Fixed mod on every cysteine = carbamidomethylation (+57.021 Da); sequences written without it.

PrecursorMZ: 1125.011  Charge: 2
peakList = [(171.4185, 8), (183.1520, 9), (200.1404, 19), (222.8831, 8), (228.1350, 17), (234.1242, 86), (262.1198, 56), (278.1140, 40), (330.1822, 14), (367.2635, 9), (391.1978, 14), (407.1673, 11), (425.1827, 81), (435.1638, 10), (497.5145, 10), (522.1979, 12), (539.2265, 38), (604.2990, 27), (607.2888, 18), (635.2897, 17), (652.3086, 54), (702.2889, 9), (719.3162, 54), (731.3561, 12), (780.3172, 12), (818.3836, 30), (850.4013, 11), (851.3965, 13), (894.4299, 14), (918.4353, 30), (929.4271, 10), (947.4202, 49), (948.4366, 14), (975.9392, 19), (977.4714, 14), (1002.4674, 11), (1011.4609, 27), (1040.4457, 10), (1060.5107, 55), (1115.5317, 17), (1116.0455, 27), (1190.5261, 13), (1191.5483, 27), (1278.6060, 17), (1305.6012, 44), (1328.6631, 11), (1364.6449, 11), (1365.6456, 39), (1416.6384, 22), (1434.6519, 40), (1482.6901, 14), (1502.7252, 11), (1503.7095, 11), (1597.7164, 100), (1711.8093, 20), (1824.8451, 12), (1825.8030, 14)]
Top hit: NFYNIYENMIEVDEDNVK (99%)
Theoretical neutral mass: 2247.9994 Da | Intensity explained: 67% | Bonds covered: 12 of 17 | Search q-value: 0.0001 | Residues the ladder does not order: N1-F2, E14-K18
Labelled peaks: int(NI-CO) 200.14 | int(NI) 228.14 | a2 234.12 | b2 262.12 | int(YN) 278.11 | int(YNI) 391.20 | b3-H2O 407.17 | b3 425.18 | b4-NH3 522.20 | b4 539.23 | y5 604.30 | b5-NH3 635.29 | b5 652.31 | y6-NH3 702.29 | y6 719.32 | y7 818.38 | y8-H2O 929.43 | y8 947.42 | b8-H2O 1040.45 | y9 1060.51 | y10 1191.55 | y11 1305.60 | y12-H2O 1416.64 | y12 1434.65 | y13 1597.72 | y15 1824.85

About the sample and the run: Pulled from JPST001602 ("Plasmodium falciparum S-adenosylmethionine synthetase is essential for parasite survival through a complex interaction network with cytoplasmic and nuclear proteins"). Sample conditions: organism: Plasmodium falciparum; strain: NF54; extract: streptavidin pull-down of biotinylated proteins; method: nanoLC-MS/MS Orbitrap Exploris 480 DDA positive mode. Proteins were cut into peptides with trypsin. Tandem mass spectra were obtained by HCD.